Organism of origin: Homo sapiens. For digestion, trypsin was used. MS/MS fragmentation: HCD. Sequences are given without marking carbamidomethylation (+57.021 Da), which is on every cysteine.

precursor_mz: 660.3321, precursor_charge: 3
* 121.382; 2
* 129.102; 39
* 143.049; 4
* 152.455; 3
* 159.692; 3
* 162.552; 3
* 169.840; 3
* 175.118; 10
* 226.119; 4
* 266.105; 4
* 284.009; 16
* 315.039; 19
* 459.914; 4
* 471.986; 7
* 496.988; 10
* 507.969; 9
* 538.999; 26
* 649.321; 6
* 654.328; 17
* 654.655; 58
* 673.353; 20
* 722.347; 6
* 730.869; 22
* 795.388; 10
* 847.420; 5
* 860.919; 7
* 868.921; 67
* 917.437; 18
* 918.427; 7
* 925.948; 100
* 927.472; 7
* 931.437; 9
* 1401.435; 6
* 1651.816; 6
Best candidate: KNFEDLEKEREEKER 90%
Molecular formula: C83H135N25O31; Calculated monoisotopic mass: 1977.9756 Da; Share of listed intensity explained: 62%; Species: Homo sapiens; Measured neutral mass: 1977.974 Da
Peak identities: y(1)+ at 175.118, b(2)-NH3+ at 226.119, parent-H2O+++ at 654.328, parent-NH3+++ at 654.655, y(10)++ at 673.353, y(11)-NH3++ at 722.347, y(11)++ at 730.869, y(12)++ at 795.388, y(13)++ at 868.921, y(14)-NH3++ at 917.437, y(14)++ at 925.948